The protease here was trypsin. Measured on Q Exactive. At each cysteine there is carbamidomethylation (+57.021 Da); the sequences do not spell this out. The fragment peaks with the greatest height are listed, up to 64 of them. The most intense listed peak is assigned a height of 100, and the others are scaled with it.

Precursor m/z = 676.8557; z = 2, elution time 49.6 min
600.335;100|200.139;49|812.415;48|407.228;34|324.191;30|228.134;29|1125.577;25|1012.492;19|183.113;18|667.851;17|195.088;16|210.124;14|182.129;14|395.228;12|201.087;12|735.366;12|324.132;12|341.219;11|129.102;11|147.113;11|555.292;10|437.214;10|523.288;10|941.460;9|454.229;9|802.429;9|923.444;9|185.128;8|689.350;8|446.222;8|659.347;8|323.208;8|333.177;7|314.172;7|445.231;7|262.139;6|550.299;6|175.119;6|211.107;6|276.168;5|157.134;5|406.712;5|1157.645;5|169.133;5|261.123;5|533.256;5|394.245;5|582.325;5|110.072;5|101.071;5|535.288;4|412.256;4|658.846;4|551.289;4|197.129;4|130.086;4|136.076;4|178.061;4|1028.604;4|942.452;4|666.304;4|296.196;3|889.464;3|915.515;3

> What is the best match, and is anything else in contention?
#1 QVLAEPDPGLADK | 0.99

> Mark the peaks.
101.071 [a1]; 129.102 [y1-18]; 130.086 [y1-17]; 147.113 [y1]; 157.134 [internal-LA-28]; 185.128 [internal-LA]; 200.139 [a2]; 201.087 [internal-AE]; 210.124 [b2-18]; 211.107 [b2-17]; 228.134 [b2]; 262.139 [y2]; 314.172 [internal-LAE]; 323.208 [b3-18]; 324.191 [b3-17]; 333.177 [y3]; 341.219 [b3]; 394.245 [b4-18]; 395.228 [b4-17]; 406.712 [y8^2]; 412.256 [b4]; 454.229 [internal-PGLAD]; 523.288 [b5-18]; 582.325 [y6-18]; 600.335 [y6]; 667.851 [precursor-18^2]; 735.366 [b7-18]; 812.415 [y8]; 923.444 [y9-18]; 941.460 [y9]; 1012.492 [y10]; 1125.577 [y11]

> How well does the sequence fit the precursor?
The computed m/z is 676.8564; the error is therefore -1.1 ppm.

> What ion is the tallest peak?
What appears at m/z 600.335 is y6, namely the last 6 residues (PGLADK), charge 1+.